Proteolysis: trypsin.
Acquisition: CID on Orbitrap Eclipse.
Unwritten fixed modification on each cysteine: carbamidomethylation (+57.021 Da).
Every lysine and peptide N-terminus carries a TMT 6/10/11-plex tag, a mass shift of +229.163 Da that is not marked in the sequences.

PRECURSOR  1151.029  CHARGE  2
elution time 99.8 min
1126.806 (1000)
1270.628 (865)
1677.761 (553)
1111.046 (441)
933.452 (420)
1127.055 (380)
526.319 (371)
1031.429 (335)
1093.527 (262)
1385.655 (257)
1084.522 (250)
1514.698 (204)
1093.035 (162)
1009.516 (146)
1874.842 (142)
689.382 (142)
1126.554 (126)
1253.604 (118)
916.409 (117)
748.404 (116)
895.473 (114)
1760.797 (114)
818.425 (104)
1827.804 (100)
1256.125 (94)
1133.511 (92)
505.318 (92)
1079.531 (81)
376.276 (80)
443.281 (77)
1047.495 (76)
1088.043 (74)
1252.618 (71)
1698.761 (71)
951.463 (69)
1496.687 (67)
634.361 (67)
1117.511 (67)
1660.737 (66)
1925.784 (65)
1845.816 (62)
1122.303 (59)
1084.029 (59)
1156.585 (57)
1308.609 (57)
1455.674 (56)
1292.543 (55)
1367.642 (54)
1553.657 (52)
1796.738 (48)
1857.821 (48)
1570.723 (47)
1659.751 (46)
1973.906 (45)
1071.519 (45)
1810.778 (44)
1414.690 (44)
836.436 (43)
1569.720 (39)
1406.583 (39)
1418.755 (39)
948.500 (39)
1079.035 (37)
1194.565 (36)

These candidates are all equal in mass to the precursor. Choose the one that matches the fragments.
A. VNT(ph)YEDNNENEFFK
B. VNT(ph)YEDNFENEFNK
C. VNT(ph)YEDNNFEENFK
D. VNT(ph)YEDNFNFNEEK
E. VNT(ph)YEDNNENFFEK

D, which is VNT(ph)YEDNFNFNEEK. Count the b and y ions that match: 10 for A, 12 for B, 12 for C, 19 for D and 12 for E.

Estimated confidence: high, 99%
Assignments: 376.276 [y1 +K], 505.318 [y2 +E], 634.361 [y3 +E], 748.404 [y4 +N], 895.473 [y5 +F], 1009.516 [y6 +N], 1156.585 [y7 +F], 1270.628 [y8 +N], 1385.655 [y9 +D], 1514.698 [y10 +E], 1677.761 [y11 +Y], 443.281 [b2 +VN], 916.409 [b5 +T(ph)YE], 1031.429 [b6 +D], 1292.543 [b8 +NF], 1406.583 [b9 +N], 1553.657 [b10 +F], 1796.738 [b12 +NE], 1925.784 [b13 +E], 1252.618 [y8-H2O], 1253.604 [y8-NH3], 1367.642 [y9-H2O], 1496.687 [y10-H2O], 1659.751 [y11-H2O], 1660.737 [y11-NH3], 1760.797 [y12-H3PO4], 1874.842 [y13-H3PO4], 526.319 [b3-H3PO4], 689.382 [b4-H3PO4], 818.425 [b5-H3PO4], 933.452 [b6-H3PO4], 1047.495 [b7-H3PO4], 1194.565 [b8-H3PO4], 1308.609 [b9-H3PO4], 1455.674 [b10-H3PO4], 1569.720 [b11-H3PO4], 1698.761 [b12-H3PO4], 1827.804 [b13-H3PO4], 1570.723 [b11-H3PO4 isotope]